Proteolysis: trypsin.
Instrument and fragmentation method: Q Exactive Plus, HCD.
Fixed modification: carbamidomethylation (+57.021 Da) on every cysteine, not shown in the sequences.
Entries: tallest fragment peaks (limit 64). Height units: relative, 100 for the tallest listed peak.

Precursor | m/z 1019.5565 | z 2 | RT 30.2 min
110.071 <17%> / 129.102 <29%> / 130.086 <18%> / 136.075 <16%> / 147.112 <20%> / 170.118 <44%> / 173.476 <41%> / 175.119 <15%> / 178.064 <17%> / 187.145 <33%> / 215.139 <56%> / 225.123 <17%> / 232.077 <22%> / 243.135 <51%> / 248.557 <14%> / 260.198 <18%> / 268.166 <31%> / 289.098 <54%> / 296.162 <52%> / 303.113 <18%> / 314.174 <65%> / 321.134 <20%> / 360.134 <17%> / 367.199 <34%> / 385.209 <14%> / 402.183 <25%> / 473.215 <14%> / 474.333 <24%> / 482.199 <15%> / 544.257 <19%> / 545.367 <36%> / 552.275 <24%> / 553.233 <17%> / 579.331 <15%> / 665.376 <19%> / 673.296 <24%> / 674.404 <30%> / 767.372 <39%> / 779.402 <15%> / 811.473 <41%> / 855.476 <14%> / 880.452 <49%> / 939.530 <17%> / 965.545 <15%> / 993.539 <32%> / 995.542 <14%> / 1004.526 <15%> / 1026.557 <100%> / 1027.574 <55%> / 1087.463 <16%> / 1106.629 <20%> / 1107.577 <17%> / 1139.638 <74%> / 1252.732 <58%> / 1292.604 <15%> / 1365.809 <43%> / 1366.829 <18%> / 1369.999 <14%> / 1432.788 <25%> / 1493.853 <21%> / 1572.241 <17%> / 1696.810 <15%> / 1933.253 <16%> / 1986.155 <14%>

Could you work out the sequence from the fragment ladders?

Precursor record: m/z 1019.5565 | charge 2+ | neutral mass 2037.098 Da.

Series: y; read from: C-terminus; start: water plus a proton (19.018):
y1 147.112: +128.094 = K
y2 260.198: +113.086 = L/I
y ion 474.333: +214.135 = a mass that would fit L/I + T
y ion 545.367: +71.034 = A
y ion 674.404: +129.037 = E
y ion 811.473: +137.069 = H
y ion 939.530: +128.057 = Q
y ion 1026.557: +87.027 = S
y ion 1139.638: +113.081 = L/I
y ion 1252.732: +113.094 = L/I
y ion 1365.809: +113.077 = L/I
y ion 1493.853: +128.044 = Q
What remains between the final y ion and the whole peptide (MH+)? 544.25 = residues not identified by this step

b series, read from the N-terminus, beginning at a proton (1.007):
b2 243.135: +242.128 = a mass that would fit E + L/I, or K + N
b3 314.174: +71.039 = A
b4 385.209: +71.035 = A
b6 673.296: +288.087 = a mass that would fit C(+57.02) + Q

Between the cleavages of b 385.209 and y 1493.853, by the precursor mass: 160.05 = C(+57.02)

These steps get as far as {242.128}AACQLLLSQHEA{214.135}LK, leaving the gaps open. Each L may be isoleucine.

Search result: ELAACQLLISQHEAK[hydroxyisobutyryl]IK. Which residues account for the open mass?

EL accounts for the 242.128 gap (calc. 242.127).
K[hydroxyisobutyryl] accounts for the 214.135 gap (calc. 214.132).
Total: 2037.093 Da calculated, 2037.098 Da from the precursor.

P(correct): 90%
Peak annotations: y1 +K at 147.112, y2 +I at 260.198, y3 +K[hydroxyisobutyryl] at 474.333, y4 +A at 545.367, y5 +E at 674.404, y6 +H at 811.473, y7 +Q at 939.530, y8 +S at 1026.557, y9 +I at 1139.638, y10 +L at 1252.732, y11 +L at 1365.809, y12 +Q at 1493.853, b2 +EL at 243.135, b3 +A at 314.174, b4 +A at 385.209, b6 +CQ at 673.296, y1-H2O at 129.102, y1-NH3 at 130.086, b2-H2O at 225.123, b3-H2O at 296.162, b4-H2O at 367.199, b9-NH3 at 995.542, a2 at 215.139, int(AC) at 232.077, int(CQ) at 289.098, int(AAC) at 303.113, int(ACQ) at 360.134, int(CQL) at 402.183, int(SQHE) at 482.199, int(HEAK[hydroxyisobutyryl]) at 552.275, immonium H at 110.071